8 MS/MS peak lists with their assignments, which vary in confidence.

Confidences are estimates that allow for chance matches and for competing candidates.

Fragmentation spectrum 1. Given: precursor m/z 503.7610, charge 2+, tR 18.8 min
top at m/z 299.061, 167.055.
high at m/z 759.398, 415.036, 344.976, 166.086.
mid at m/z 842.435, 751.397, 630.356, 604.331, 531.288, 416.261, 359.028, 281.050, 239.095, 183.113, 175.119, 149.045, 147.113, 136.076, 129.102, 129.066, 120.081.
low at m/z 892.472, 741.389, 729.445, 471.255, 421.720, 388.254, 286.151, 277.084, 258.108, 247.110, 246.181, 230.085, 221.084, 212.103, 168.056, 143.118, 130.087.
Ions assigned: {"175.12": "y1", "416.26": "y3", "531.29": "y4", "630.36": "y5", "759.40": "y6", "247.11": "b2", "286.15": "y2-NH3", "741.39": "y6-H2O", "842.44": "y7-CH4SO", "183.11": "b2-CH4SO", "471.26": "parent-CH4SO++"}
Ranking: {"VM[+15.9949]EVDLQR with an M+1 precursor": "90%"}
Share of listed intensity explained: 20%
Bond coverage: 5 of 7

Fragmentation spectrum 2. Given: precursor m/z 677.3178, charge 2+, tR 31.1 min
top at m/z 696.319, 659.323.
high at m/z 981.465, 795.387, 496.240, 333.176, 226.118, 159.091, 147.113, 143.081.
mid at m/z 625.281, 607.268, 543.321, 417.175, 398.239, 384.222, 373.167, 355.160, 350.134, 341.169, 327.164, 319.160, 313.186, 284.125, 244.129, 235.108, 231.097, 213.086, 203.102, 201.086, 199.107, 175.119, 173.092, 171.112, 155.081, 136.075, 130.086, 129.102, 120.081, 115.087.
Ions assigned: {"147.11": "y1", "333.18": "y3", "496.24": "y4", "625.28": "y5", "696.32": "y6", "795.39": "y7", "981.47": "y8", "143.08": "b2", "244.13": "b3", "373.17": "b4", "129.10": "y1-H2O", "130.09": "y1-NH3", "607.27": "y5-H2O", "226.12": "b3-H2O", "355.16": "b4-H2O", "115.09": "a2", "155.08": "internal-AT-H2O", "171.11": "internal-VA", "173.09": "internal-AT", "201.09": "internal-AE", "203.10": "internal-TE-CO", "213.09": "internal-TE-H2O", "231.10": "internal-TE", "350.13": "internal-EYG", "417.18": "internal-TEW", "136.08": "imm(Y)", "159.09": "imm(W)"}
Ranking: {"AATEWVAEYGEK": "99%"}
Precursor error: -2.8 ppm
Share of listed intensity explained: 72%
Bond coverage: 9 of 11

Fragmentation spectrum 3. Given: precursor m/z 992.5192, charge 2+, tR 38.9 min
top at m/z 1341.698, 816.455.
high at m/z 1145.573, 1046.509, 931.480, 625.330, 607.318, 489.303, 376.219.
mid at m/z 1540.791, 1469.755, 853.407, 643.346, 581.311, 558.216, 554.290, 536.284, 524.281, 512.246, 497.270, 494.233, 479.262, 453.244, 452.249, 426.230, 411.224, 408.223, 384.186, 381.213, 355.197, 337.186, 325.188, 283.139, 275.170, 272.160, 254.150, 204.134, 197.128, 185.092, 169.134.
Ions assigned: {"204.13": "y2", "275.17": "y3", "376.22": "y4", "489.30": "y5", "816.46": "y8", "931.48": "y9", "1046.51": "y10", "1145.57": "y11", "1341.70": "y13", "1469.76": "y15", "1540.79": "y16", "272.16": "b3", "643.35": "b8", "254.15": "b3-H2O", "355.20": "b4-H2O", "426.23": "b5-H2O", "497.27": "b6-H2O", "554.29": "b7-H2O", "625.33": "b8-H2O", "169.13": "internal-PV-CO", "197.13": "internal-PV", "325.19": "internal-GAPV", "411.22": "internal-PVVD"}
Ranking: {"GLTTAAGAPVVDN[+0.9840]NNVITAGK": "85%", "GLTTAAGAPVVDNN[+0.9840]NVITAGK": "5%", "GLTTAAGAPVVDNNN[+0.9840]VITAGK": "5%"}
Precursor error: -1.7 ppm
Share of listed intensity explained: 69%
Bond coverage: 12 of 20

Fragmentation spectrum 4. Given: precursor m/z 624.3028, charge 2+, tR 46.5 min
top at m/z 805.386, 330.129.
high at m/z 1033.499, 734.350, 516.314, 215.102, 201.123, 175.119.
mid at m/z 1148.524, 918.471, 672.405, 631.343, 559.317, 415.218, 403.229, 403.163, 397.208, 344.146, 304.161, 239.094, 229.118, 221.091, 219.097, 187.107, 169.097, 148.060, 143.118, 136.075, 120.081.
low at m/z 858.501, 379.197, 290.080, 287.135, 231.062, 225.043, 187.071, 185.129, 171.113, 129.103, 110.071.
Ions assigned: {"175.12": "y1", "304.16": "y2", "403.23": "y3", "516.31": "y4", "631.34": "y5", "734.35": "y6", "805.39": "y7", "918.47": "y8", "1033.50": "y9", "1148.52": "y10", "215.10": "b2", "330.13": "b3", "287.14": "y2-NH3", "187.11": "a2", "185.13": "internal-IA", "201.12": "internal-DI-CO", "229.12": "internal-DI", "231.06": "internal-DD", "290.08": "internal-ACD", "344.15": "internal-DDI", "403.16": "internal-DIAC"}
Ranking: {"VDDIACDLVER": "99%"}
Precursor error: +3.8 ppm
Share of listed intensity explained: 80%
Bond coverage: 10 of 10

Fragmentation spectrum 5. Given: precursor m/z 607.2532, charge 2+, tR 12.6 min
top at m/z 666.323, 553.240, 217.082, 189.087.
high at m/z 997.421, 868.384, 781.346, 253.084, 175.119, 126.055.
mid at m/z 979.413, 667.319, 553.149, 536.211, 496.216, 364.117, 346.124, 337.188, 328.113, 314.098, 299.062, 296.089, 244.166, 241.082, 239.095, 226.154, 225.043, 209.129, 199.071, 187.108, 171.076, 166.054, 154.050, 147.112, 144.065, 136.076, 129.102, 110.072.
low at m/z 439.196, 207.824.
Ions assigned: {"175.12": "y1", "439.20": "y3", "496.22": "y4", "553.24": "y5", "666.32": "y6", "781.35": "y7", "868.38": "y8", "997.42": "y9", "217.08": "b2", "346.12": "b3", "536.21": "y5-NH3", "979.41": "y9-H2O", "199.07": "b2-H2O", "328.11": "b3-H2O", "189.09": "a2"}
Ranking: {"SEESDLGGTM[+31.9898]R": "90%"}
Precursor error: -0.8 ppm
Share of listed intensity explained: 67%
Bond coverage: 8 of 10

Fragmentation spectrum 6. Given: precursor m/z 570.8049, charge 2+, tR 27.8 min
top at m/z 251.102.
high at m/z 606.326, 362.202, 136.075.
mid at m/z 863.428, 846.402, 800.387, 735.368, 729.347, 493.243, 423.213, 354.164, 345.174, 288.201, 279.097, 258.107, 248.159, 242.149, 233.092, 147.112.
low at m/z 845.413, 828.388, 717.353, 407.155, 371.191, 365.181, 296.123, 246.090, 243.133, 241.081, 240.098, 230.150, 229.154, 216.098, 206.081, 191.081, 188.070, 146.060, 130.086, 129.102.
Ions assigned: {"288.20": "y2", "729.35": "y6", "365.18": "y6++", "800.39": "y7", "242.15": "b3", "606.33": "b7-H2O"}
Ranking: {"AGLVAPDNDLR": "65%"}

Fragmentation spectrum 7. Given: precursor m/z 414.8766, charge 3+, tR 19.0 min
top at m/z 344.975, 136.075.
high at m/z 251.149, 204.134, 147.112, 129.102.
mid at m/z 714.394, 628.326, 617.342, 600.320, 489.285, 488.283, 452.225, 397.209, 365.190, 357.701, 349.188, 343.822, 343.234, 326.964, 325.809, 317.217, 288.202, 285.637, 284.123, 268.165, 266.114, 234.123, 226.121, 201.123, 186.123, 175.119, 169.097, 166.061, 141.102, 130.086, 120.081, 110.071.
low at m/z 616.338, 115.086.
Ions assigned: {"147.11": "y1", "204.13": "y2", "317.22": "y3", "628.33": "y6", "251.15": "b2", "365.19": "b3", "452.23": "b4", "129.10": "y1-H2O", "130.09": "y1-NH3", "186.12": "y2-H2O", "110.07": "imm(H)", "136.08": "imm(Y)"}
Ranking: {"IHNSYDN[-17.0265]VLGK": "70%"}

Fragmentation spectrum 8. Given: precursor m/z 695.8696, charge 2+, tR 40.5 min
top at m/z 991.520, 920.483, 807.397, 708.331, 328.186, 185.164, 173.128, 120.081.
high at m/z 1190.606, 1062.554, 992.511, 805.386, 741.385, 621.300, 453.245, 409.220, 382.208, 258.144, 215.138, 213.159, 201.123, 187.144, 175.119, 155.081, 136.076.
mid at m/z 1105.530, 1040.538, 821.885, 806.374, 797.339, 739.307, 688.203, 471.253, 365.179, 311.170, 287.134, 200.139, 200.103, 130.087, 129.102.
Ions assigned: {"175.12": "y1", "409.22": "y3", "621.30": "y5", "708.33": "y6", "807.40": "y7", "920.48": "y8", "991.52": "y9", "1062.55": "y10", "1190.61": "y12", "201.12": "b2", "258.14": "b3", "471.25": "b6", "311.17": "b4-H2O", "382.21": "b5-H2O", "453.25": "b6-H2O", "173.13": "a2", "185.16": "internal-LV-CO", "200.10": "internal-GAA", "213.16": "internal-LV", "136.08": "imm(Y)"}
Ranking: {"SLGAAALVSPDAYR": "99%"}
Precursor error: -0.4 ppm
Share of listed intensity explained: 65%
Bond coverage: 10 of 13

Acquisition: Peptides were produced with trypsin as the protease. Fragmentation: HCD; instrument: Q Exactive.